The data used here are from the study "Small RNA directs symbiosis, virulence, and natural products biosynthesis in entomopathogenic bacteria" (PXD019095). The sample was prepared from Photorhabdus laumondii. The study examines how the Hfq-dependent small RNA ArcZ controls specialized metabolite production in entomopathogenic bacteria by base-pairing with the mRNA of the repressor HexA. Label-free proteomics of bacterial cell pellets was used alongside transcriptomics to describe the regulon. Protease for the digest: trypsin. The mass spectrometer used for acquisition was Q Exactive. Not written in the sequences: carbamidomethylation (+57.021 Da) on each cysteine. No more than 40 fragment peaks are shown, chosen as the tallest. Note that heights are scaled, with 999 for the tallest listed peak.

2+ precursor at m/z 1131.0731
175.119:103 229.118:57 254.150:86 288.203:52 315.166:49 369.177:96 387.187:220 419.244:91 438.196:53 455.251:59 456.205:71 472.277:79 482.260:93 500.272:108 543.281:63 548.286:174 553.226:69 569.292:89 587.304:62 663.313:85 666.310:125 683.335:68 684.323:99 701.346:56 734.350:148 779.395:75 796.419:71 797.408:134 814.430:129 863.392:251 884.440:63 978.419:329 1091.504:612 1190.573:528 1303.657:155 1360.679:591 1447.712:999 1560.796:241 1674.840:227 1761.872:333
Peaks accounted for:
mz,ion
175.119,y1 +R
288.203,y2 +L
419.244,y3 +M
548.286,y4 +E
663.313,y5 +D
734.350,y6 +A
863.392,y7 +E
978.419,y8 +D
1091.504,y9 +L
1190.573,y10 +V
1303.657,y11 +L
1360.679,y12 +G
1447.712,y13 +S
1560.796,y14 +L
1674.840,y15 +N
1761.872,y16 +S
387.187,b4
500.272,b5 +L
587.304,b6 +S
701.346,b7 +N
814.430,b8 +L
254.150,b3-18
369.177,b4-18
482.260,b5-18
569.292,b6-18
683.335,b7-18
684.323,b7-17
796.419,b8-18
797.408,b8-17
884.440,b9-17
472.277,a5
229.118,internal LD
315.166,internal LSN
Match: GTLDLSNLSGLVLDEADEMLR
Assignment confidence: 0.99
Runners-up: none
Formula: C95H161N25O36S
Calculated monoisotopic mass: 2260.1257 Da
Error: +2.6 ppm
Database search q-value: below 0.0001
Protein match: ATP-dependent RNA helicase DeaD (deaD, A0A6L9JST2)
Protein positions: 144-164
Organism: Photorhabdus laumondii
Precursor neutral mass: 2260.132 Da
Order taken from the database: G1-D4